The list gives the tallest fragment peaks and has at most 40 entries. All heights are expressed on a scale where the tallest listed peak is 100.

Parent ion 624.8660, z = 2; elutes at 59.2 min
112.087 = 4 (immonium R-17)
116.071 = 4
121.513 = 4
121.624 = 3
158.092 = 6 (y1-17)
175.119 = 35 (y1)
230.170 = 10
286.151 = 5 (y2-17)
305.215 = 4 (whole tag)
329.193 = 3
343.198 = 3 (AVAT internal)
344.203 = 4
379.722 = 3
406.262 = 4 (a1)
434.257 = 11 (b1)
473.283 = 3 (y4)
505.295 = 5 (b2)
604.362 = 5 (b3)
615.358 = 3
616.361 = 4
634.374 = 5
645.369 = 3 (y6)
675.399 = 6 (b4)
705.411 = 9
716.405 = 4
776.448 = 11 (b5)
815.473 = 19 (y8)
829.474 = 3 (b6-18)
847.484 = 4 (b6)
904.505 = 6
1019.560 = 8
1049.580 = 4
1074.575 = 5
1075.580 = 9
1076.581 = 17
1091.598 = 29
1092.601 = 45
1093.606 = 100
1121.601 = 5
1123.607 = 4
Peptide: [+304.2071]-EAVATAVQR (prob. 0.99)
Precursor error: +1.3 ppm | Cleavages seen: 7 of 8 | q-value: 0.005 | Protein: Exocyst complex component 3 (EXOC3, O60645) | Position in protein: 7-15 | Protein's organism: Homo sapiens | Observed mass: 1247.717 Da

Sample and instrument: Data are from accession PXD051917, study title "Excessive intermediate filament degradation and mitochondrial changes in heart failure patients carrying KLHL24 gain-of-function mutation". Organism: Homo sapiens. Cardiomyocytes were lysed in SDS, reduced, alkylated, digested with trypsin, labelled with TMTpro, pooled and split into 20 high-pH fractions. FFPE heart tissue was digested label-free. Both were run on nanoLC C18 with Orbitrap Exploris 480 DDA. Protease used: trypsin. Which instrument and fragmentation? Orbitrap Exploris 480 and HCD.